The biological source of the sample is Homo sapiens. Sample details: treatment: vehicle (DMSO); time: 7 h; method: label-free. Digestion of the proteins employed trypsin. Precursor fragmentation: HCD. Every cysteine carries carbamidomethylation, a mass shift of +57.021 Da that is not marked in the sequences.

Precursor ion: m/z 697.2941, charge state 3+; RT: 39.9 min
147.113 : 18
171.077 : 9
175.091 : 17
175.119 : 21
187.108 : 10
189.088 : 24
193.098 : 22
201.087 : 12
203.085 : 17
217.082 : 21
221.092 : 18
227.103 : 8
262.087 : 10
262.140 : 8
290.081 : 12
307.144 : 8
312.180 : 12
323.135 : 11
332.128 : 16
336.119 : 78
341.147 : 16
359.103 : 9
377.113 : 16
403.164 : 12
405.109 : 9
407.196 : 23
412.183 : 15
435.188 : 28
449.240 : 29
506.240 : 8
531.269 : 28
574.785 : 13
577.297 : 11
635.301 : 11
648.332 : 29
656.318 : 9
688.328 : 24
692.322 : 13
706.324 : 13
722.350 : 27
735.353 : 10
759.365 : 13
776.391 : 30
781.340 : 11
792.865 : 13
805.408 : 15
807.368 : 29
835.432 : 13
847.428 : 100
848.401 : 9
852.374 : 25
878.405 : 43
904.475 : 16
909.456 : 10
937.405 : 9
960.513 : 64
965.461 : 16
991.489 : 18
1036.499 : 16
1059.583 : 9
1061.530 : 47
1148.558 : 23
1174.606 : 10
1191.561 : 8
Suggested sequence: SECEDGTYSPEISWHHR, 0.99
Calculated mass: 2088.8596 Da | Bonds covered: 12 of 16 | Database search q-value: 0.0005 | Protein: Phosphatidylserine synthase 1 (PTDSS1, P48651) | Taxon: Homo sapiens | Cleavage: one end was not made by the enzyme | Order not fixed by the main ion series: S1-E2, G6-T7, P10-E11, S13-W14
Ions assigned:
y1: 175.119
y2: 312.180
y3: 449.240
y5: 722.350
y6: 835.432
y8: 1061.530
y8^2+: 531.269
y9: 1148.558
y9^2+: 574.785
y10^2+: 656.318
y12^2+: 735.353
y13^2+: 792.865
y15^2+: 937.405
b2: 217.082
b3: 377.113
b3-H2O: 359.103
a2: 189.088
internal-CED: 405.109